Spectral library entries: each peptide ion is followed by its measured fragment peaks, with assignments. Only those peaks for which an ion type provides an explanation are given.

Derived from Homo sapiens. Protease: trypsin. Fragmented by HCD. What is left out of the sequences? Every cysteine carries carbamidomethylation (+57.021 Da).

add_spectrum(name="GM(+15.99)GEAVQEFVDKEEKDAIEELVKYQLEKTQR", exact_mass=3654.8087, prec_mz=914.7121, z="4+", x=np.array([141.066,175.119,187.071,198.087,205.064,228.133,228.170,258.108,262.085,327.129,357.176,363.130,391.127,404.224,405.175,497.235,532.321,597.334,646.869,661.362,703.415,774.446,832.452,902.504,924.513,989.848,990.180,1032.540,1032.867,1065.564,1089.225,1110.594,1151.258,1193.664,1292.730,1296.685,1346.213,1405.822,1419.755]), int=np.array([26,15,11,11,40,11,8,34,14,11,15,23,10,10,9,13,18,21,14,17,8,28,16,37,12,9,18,14,31,100,18,14,20,41,18,20,11,10,11]), ann=["b2-CH4SO","y1","int GE","b3-CH4SO","b2","int VQ","int VK","int QE","b3","b4-CH4SO","int VQE","a4","b4","y3","int QEF","b6-CH4SO","y4","y9++","y10++","y5","y11++","y6","y13++","y7","y15++","y24+++","y24+++ M+1","y25+++","y25+++ M+1","y8","y27+++","y18++","y29+++","y9","y10","y21++","y22++","y11","y23++"])
Estimated confidence: 99%

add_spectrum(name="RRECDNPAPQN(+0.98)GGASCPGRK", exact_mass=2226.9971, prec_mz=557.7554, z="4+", x=np.array([155.081,198.123,226.118,229.147,230.077,248.070,309.163,333.817,341.145,352.679,359.159,360.234,388.196,407.665,416.179,445.218,457.287,464.705,500.225,502.732,548.749,553.250,553.504,553.752,612.779,615.287,617.317,661.289,670.291,698.801,704.349,717.311,718.803,727.314,762.832,775.387,797.343,806.354,814.323,832.402,889.430,1004.455,1132.523,1229.559]), int=np.array([7,2,12,11,3,2,5,2,6,6,22,3,3,2,52,11,55,11,100,6,5,10,11,11,35,11,16,2,21,12,25,8,8,29,13,5,10,9,2,9,14,27,2,3]), ann=["int PG","int PQ-CO","int PQ","y4++","int DN","int SC","y5++","b8+++","int PQN(+0.98)","y6++","b5++","y3","y7++","b6-NH3++","b6++","y9++","y4","b7++","b8++","y10++","b9++","precursor-H2O++++","precursor-NH3++++","precursor-NH3++++ M+1","b10++","y12++","y5","b11-H2O++","b11++","b12++","y6","b5","b13-NH3++","b13++","b14++","y7","b15-H2O++","b15++","b6-NH3","y8","y9","y10","y11","y12"])
Estimated confidence: 99%

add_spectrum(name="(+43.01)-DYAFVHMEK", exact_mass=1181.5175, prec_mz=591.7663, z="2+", x=np.array([120.081,129.102,130.086,131.045,136.076,147.113,159.040,207.112,219.113,235.107,237.134,258.144,269.106,276.156,294.108,322.103,368.174,380.137,384.202,393.139,395.699,398.148,407.195,431.218,455.239,512.750,515.239,526.240,540.209,544.254,643.322,772.382,776.333,790.390,861.427,1024.487]), int=np.array([9,7,6,6,100,11,8,9,2,8,5,6,10,6,4,53,6,4,15,32,6,7,22,11,8,11,7,5,8,47,38,3,4,71,66,8]), ann=["immonium F","y1-H2O","y1-NH3","a1","immonium Y","y1","b1","int YA-CO","int AF","int YA","int VH","y2-H2O","int HM","y2","a2","b2","int VHM","int HME-H2O","int FVH","b3","y6++","int HME","y3","y7++","int AFVH","y8++","int FVHM","y4-H2O","b4","y4","y5","y6-H2O","b6","y6","y7","y8"])
Estimated confidence: 99%